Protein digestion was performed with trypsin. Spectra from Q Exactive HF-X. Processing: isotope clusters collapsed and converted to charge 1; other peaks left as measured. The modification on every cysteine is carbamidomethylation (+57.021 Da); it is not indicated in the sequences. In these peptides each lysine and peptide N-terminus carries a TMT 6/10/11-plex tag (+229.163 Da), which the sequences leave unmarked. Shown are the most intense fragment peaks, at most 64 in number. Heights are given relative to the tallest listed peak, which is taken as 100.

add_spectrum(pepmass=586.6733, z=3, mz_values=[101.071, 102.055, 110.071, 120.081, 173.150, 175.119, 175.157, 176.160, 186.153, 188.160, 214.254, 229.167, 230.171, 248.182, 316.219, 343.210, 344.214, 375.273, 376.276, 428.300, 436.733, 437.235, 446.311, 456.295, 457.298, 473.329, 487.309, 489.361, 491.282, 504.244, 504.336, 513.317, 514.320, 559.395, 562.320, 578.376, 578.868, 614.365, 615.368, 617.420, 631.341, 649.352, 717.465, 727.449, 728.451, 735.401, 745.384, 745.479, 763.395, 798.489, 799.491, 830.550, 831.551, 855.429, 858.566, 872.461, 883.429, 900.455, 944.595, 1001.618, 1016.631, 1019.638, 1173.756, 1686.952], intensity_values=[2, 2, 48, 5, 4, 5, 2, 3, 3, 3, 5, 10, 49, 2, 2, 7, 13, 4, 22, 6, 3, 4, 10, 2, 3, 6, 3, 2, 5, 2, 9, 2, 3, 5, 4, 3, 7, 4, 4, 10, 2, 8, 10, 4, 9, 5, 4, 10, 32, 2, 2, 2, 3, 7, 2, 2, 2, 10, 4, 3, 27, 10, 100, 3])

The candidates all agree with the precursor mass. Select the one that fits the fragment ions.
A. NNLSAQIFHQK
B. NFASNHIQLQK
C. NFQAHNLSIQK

Answer: B (NFASNHIQLQK). Matched b and y ions per candidate: 3 for A, 11 for B and 5 for C.

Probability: 99%
Fragment assignments: 101.07 -> imm. Q, 110.07 -> imm. H, 120.08 -> imm. F, 230.17 -> cleaved tag, 316.22 -> a1+, 344.21 -> b1+, 376.28 -> y1+, 487.31 -> y2-NH3+, 491.28 -> b2+, 504.34 -> y2+, 562.32 -> b3+, 617.42 -> y3+, 631.34 -> b4-H2O+, 649.35 -> b4+, 728.45 -> y4-NH3+, 735.40 -> a5+, 745.38 -> b5-H2O+, 745.48 -> y4+, 763.40 -> b5+, 858.57 -> y5+, 872.46 -> a6+, 883.43 -> b6-NH3+, 900.46 -> b6+